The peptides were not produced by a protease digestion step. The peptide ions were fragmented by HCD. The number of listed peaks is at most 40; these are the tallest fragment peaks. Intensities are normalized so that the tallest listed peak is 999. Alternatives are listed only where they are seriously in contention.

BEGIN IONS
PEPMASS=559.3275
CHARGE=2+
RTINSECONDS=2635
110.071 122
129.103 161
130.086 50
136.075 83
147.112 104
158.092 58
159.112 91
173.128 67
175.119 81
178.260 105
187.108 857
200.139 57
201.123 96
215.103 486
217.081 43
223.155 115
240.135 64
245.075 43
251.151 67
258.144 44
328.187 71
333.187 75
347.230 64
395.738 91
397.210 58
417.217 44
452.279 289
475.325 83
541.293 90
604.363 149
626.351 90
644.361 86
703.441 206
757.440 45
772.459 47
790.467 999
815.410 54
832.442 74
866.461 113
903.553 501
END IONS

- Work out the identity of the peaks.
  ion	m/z
y1	147.112
y3	347.230
y4	475.325
y5	604.363
y6	703.441
y7	790.467
y7++	395.738
y8	903.553
y8++	452.279
b2	215.103
b3	328.187
y1-H2O	129.103
y1-NH3	130.086
y7-H2O	772.459
b4-H2O	397.210
a2	187.108
IS-CO internal	173.128
IS internal	201.123
EK-H2O internal	240.135
EK internal	258.144

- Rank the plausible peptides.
  DVISVEKTVK [99%]

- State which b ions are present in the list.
  b2 and b3.